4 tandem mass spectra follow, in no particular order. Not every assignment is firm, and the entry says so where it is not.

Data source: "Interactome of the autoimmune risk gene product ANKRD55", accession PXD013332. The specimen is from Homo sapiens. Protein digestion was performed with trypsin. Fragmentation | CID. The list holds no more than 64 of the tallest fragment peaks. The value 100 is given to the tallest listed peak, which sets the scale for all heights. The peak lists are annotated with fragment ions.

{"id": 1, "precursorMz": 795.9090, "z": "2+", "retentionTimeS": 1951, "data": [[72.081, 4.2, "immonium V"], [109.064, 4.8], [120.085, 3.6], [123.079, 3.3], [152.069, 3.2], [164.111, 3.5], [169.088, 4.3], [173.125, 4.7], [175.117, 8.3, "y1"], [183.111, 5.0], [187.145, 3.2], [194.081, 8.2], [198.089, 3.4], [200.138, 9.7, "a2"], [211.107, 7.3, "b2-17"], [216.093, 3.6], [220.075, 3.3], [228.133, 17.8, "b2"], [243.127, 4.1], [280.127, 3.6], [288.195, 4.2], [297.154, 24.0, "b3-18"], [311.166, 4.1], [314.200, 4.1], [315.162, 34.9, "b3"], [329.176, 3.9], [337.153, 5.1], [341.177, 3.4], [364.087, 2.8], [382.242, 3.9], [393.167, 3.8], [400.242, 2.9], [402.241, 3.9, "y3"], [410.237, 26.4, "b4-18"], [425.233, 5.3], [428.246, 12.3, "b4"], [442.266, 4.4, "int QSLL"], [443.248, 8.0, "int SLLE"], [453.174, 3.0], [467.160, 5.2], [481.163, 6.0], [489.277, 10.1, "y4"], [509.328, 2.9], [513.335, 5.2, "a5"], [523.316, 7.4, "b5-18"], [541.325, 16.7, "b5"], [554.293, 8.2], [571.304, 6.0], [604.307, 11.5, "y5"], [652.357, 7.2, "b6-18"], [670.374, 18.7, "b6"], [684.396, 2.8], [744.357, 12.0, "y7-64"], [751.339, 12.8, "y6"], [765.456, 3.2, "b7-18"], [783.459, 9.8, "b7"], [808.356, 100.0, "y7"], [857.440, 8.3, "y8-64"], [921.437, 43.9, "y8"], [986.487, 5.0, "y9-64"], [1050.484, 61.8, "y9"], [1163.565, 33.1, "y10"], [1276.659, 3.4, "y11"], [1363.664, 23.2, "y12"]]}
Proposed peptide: VQSLLELGM(ox)DSNLR - firm

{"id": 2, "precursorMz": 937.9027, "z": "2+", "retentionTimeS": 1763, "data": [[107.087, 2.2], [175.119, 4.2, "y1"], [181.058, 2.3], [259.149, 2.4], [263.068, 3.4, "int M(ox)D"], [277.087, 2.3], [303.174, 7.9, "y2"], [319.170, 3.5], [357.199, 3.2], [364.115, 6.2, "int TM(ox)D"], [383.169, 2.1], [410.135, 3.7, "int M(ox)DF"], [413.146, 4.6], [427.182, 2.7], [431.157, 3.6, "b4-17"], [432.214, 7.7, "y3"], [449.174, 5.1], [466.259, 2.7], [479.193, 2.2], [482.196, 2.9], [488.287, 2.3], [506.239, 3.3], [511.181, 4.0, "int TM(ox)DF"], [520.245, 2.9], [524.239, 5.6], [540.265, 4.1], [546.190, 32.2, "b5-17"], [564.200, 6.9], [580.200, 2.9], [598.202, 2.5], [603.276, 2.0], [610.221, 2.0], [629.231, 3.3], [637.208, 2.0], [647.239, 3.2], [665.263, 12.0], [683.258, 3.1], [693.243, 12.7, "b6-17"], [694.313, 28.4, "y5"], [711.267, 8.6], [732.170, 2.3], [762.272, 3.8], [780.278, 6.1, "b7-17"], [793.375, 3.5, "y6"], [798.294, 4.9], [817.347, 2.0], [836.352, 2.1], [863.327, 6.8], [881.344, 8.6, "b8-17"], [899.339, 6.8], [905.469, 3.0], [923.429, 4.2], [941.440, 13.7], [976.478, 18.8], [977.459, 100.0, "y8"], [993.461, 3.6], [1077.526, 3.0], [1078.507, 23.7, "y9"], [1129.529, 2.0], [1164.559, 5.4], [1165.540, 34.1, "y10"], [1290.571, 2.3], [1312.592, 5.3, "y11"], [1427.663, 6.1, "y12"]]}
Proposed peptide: QATM(ox)DFSTPSVFDQ(deam)QR - good / QATM(ox)DFSTPSVFDQQ(deam)R - speculative
Localization is not certain.

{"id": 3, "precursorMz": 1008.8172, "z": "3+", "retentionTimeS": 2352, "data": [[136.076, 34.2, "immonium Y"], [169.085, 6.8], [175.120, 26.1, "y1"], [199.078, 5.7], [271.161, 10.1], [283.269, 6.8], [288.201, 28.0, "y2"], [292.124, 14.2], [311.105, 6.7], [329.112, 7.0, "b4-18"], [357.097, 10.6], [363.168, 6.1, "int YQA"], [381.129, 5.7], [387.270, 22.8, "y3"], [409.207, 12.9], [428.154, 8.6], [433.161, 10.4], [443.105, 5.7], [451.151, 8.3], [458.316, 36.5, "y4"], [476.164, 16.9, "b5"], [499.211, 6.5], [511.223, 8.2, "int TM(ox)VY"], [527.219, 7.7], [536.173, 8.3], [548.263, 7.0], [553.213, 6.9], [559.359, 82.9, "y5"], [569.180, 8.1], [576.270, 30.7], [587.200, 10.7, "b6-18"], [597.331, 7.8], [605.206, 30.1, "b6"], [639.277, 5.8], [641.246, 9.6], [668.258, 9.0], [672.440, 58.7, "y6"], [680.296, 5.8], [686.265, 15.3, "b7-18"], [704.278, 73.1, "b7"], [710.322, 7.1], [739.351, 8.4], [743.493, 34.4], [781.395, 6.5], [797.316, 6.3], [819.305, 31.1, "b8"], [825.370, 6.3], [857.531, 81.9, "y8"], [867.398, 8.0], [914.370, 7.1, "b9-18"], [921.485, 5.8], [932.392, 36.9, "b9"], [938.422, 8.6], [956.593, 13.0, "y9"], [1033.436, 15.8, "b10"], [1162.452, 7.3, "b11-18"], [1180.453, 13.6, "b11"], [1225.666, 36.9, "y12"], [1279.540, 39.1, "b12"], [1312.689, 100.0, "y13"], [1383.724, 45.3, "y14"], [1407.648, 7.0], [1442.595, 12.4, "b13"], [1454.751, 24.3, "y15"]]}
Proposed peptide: GDSSEEVDLTM(ox)VYQAASN(-nh3)GDVNALTAVIR - fair

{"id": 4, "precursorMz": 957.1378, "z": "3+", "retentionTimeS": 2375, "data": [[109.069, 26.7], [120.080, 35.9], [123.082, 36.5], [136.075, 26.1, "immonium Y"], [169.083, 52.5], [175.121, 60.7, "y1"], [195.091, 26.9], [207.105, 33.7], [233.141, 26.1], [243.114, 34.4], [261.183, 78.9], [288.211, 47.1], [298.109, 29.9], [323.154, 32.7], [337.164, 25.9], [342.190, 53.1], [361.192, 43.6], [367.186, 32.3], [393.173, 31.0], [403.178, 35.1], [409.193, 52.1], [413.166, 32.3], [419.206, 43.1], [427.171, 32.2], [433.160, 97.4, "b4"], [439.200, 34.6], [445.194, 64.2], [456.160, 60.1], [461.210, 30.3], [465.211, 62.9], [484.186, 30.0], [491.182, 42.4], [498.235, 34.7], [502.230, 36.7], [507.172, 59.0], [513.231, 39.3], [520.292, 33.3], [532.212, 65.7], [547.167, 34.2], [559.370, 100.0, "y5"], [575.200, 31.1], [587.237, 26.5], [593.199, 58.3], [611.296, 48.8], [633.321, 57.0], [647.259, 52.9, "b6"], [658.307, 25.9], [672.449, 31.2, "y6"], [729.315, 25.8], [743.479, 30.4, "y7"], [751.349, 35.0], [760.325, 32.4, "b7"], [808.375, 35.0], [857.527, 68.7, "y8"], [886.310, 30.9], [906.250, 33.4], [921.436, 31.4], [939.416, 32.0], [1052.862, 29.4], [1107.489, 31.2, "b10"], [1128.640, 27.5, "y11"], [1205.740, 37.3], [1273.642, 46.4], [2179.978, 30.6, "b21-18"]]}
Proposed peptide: SSEEVDLTM(ox)VYQAASNGDVNALTAVIR - good